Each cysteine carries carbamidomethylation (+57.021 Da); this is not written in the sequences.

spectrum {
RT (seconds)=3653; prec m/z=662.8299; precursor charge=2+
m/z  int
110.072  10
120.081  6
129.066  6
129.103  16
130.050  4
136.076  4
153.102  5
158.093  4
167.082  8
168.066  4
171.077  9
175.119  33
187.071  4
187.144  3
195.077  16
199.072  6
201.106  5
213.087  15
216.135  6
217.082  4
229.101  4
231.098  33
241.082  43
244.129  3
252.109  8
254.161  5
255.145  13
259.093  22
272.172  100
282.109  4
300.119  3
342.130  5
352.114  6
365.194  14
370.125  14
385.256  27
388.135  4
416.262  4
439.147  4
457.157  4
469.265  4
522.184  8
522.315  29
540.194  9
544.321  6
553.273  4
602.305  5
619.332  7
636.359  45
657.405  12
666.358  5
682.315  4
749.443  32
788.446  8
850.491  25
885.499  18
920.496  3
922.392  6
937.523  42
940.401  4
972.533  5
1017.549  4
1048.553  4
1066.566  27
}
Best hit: EEESTLNHIPR
Match confidence: near certain
Close rivals: none in contention
PTMs: none
Elemental formula: C55H89N17O21
Error: +2.5 ppm
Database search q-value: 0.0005
Protein: Chitinase-like protein 4 (Chil4, Q91Z98)
Protein positions: 167-177
Taxon: Mus musculus
Precursor neutral mass: 1323.645 Da
Termini: one end was not made by the enzyme
Fragment annotation:
- 110.072: immonium H
- 158.093: y1-NH3
- 175.119: y1
- 199.072: internal ES-H2O
- 217.082: internal ES
- 231.098: a2
- 241.082: b2-H2O
- 252.109: internal NH
- 254.161: y2-H2O
- 255.145: y2-NH3
- 259.093: b2
- 272.172: y2
- 365.194: internal LNH
- 370.125: b3-H2O
- 385.256: y3
- 388.135: b3
- 457.157: b4-H2O
- 469.265: y8++
- 522.315: y4
- 619.332: y5-NH3
- 636.359: y5
- 749.443: y6
- 850.491: y7
- 920.496: y8-NH3
- 922.392: b8-H2O
- 937.523: y8
- 940.401: b8
- 1048.553: y9-H2O
- 1066.566: y9

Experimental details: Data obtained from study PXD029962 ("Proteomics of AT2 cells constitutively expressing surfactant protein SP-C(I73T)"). The sample originates from Mus musculus. Experimental condition: strain: C57BL/6J; material: isolated lung alveolar type 2 cells; genotype: wild type (WT/CreERT). Digestion protease: trypsin. Acquisition details: instrument Q Exactive HF, fragmentation HCD.